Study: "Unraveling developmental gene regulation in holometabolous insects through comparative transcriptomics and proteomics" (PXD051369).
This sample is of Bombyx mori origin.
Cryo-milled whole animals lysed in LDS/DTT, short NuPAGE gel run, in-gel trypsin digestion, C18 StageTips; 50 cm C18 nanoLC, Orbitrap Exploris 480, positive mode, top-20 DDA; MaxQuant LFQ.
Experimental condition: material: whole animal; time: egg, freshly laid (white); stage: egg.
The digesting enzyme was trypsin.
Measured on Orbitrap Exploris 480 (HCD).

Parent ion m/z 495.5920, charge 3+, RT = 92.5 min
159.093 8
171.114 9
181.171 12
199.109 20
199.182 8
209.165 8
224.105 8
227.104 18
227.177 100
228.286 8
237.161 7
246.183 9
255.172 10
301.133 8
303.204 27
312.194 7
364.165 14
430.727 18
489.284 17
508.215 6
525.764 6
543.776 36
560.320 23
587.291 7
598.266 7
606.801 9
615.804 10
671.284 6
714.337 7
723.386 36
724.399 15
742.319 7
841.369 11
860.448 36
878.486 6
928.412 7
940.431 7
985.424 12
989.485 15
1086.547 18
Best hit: [Acetyl]-VIGSPEHYAWGVK [85%]
Modifications: acetylation on the N-terminus; Molecular formula: C70H101N17O19; Theoretical neutral mass: 1483.7460 Da; Matched intensity: 78%; Neutral mass: 1483.754 Da
Peak annotations: 159.09 imm. W, 171.11 internal IG, 199.11 internal PE-28, 227.10 internal PE, 227.18 a2, 237.16 b2-18, 246.18 y2, 255.17 b2, 301.13 internal HY, 303.20 y3, 312.19 b3, 364.17 internal PEH, 430.73 y7^2, 489.28 y4, 543.78 y9^2, 560.32 y5, 587.29 y10^2, 598.27 internal PEHYA, 606.80 y11-18^2, 615.80 y11^2, 723.39 y6, 860.45 y7, 989.49 y8, 1086.55 y9